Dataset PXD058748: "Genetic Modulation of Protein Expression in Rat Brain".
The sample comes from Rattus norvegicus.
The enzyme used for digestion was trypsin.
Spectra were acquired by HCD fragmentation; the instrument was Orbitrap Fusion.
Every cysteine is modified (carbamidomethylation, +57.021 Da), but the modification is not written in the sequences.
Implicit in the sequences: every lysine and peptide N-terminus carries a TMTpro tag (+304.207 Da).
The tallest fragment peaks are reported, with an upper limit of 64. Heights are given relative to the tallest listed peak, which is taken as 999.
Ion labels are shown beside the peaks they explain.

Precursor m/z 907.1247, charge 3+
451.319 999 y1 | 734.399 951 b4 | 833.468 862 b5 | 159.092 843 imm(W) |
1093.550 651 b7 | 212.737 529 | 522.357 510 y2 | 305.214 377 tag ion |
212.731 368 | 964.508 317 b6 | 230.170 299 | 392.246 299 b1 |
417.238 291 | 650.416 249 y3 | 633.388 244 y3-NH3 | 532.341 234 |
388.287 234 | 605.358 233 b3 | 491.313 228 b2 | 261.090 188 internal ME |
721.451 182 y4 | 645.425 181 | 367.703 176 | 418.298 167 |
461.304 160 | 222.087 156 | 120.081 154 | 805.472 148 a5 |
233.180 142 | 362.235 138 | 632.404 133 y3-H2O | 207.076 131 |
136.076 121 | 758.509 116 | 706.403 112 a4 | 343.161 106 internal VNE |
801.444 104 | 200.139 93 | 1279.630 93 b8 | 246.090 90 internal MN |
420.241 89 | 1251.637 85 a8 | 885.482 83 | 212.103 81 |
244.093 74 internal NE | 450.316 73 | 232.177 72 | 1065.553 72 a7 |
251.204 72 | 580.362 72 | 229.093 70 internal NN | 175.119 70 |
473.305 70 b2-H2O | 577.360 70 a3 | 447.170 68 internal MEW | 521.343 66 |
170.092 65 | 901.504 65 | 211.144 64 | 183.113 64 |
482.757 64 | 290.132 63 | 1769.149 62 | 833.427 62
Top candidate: SVNEVMEWMNNVM(+15.99)NAQAK
ID confidence: medium, 75%
Runners-up: SVNEVMEWM(+15.99)NNVMNAQAK [very low, 25%]
Positional isomers that this scan does not fully resolve.
Protein match: Heat shock protein 105 kDa (Hsph1, Q66HA8)
Protein positions: 755-772